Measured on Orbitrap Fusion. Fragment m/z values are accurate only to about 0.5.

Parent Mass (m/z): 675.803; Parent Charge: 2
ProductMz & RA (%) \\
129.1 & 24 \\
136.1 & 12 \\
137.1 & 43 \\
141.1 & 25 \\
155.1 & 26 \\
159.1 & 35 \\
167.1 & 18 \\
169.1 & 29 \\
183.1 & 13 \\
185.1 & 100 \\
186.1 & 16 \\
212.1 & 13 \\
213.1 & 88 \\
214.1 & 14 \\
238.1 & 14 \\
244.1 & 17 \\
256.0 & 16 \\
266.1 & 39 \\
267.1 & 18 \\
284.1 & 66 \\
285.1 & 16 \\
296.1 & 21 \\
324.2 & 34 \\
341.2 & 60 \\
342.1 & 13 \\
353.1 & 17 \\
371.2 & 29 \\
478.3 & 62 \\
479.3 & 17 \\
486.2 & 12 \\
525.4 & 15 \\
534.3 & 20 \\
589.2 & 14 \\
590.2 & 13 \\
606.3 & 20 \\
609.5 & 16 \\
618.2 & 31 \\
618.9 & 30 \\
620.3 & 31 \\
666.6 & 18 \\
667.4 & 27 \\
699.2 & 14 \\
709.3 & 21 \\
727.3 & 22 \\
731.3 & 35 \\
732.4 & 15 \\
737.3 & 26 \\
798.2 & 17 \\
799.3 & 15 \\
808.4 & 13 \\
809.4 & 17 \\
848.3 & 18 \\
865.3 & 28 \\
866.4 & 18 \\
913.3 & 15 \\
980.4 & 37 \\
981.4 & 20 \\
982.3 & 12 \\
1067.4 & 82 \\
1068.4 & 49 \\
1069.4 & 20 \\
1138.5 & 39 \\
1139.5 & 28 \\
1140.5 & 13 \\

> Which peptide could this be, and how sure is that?
DPASDQMQHWK[+8.0142] (secure)

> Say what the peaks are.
[(137.1, "y1-H2O+"), (155.1, "y1+"), (159.1, "imm. W"), (185.1, "a2+"), (213.1, "b2+"), (256.0, "a3+"), (266.1, "b3-H2O+"), (284.1, "b3+"), (324.2, "y2-NH3+"), (341.2, "y2+"), (353.1, "b4-H2O+"), (371.2, "b4+"), (478.3, "y3+"), (479.3, "y3+ isotope"), (486.2, "b5+"), (534.3, "y8++"), (589.2, "y4-NH3+"), (606.3, "y4+"), (618.2, "y10++"), (666.6, "parent-H2O++"), (727.3, "b7-H2O+"), (737.3, "y5+"), (848.3, "y6-NH3+"), (865.3, "y6+"), (866.4, "y6+ isotope"), (980.4, "y7+"), (981.4, "y7+ isotope"), (1067.4, "y8+"), (1068.4, "y8+ isotope"), (1138.5, "y9+"), (1139.5, "y9+ isotope")]

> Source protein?
Catalase (CAT, P04040), residues 6 to 16.

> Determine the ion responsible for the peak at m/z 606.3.
Identity of m/z 606.3: y4+ - the last 4 residues (QHWK), charge 1+.